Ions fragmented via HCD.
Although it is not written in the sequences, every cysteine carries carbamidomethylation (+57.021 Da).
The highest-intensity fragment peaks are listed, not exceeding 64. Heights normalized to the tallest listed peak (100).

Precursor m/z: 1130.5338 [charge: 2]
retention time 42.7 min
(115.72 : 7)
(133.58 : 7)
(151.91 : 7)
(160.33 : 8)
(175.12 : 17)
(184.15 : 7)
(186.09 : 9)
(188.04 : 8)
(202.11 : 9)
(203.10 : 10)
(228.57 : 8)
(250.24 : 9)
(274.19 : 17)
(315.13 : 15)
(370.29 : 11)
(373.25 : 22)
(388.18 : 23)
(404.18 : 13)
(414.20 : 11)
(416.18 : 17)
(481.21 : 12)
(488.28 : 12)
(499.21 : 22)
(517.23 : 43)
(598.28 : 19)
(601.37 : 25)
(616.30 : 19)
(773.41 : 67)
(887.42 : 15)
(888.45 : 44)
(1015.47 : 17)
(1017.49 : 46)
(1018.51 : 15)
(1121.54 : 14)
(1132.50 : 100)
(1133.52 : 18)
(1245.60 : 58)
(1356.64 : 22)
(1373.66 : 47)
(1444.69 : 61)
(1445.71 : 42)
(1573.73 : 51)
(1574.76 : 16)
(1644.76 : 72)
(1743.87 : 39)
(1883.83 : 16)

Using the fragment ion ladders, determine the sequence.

The precursor appears at m/z 1130.5338 with charge 2+; its neutral mass is 2259.053 Da.

y series, C-terminal end first, starting from the mass of water plus a proton (19.018):
y1 175.12: +156.10 = R
y2 274.19: +99.07 = V
y3 373.25: +99.06 = V
y4 488.28: +115.03 = D
y5 601.37: +113.09 = L/I
y7 773.41: +172.04 = possibly D + G
y8 888.45: +115.04 = D
y9 1017.49: +129.04 = E
y10 1132.50: +115.01 = D
y11 1245.60: +113.10 = L/I
y12 1373.66: +128.06 = Q
y13 1444.69: +71.03 = A
y14 1573.73: +129.04 = E
y15 1644.76: +71.03 = A
Subtract the last y ion from the whole peptide (MH+): 615.30 = residues left unassigned

b ladder from the N-terminus, baseline proton = 1.007:
b2 203.10: +202.09 = possibly A + M, or T + T
b4 388.18: +185.08 = possibly A + N, or G + Q
b5 517.23: +129.05 = E
b6 616.30: +99.07 = V
b ion 887.42: +271.12 = possibly D + R
b ion 1015.47: +128.05 = Q

Result: [gap 202.09][gap 185.08]EVAEAQLDED[gap 172.04]LDVVR, incomplete where a mass is shown. L is written for L/I.

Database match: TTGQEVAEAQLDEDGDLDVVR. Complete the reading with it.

TT weighs 202.095, for the gap of 202.09.
GQ weighs 185.080, for the gap of 185.08.
GD weighs 172.048, for the gap of 172.04.
Its calculated mass is 2259.050 Da, and the precursor gives 2259.053.

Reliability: near certain, 99%
Identified fragments: {"175.12": "y1", "186.09": "internal GQ", "203.10": "b2", "274.19": "y2", "315.13": "internal GQE", "373.25": "y3", "388.18": "b4", "414.20": "internal GQEV", "416.18": "internal TGQE", "488.28": "y4", "499.21": "b5-18", "517.23": "b5", "598.28": "b6-18", "601.37": "y5", "616.30": "b6", "773.41": "y7", "887.42": "b9", "888.45": "y8", "1015.47": "b10", "1017.49": "y9", "1121.54": "prec-18^2+", "1132.50": "y10", "1245.60": "y11", "1356.64": "y12-17", "1373.66": "y12", "1444.69": "y13", "1573.73": "y14", "1644.76": "y15", "1743.87": "y16"}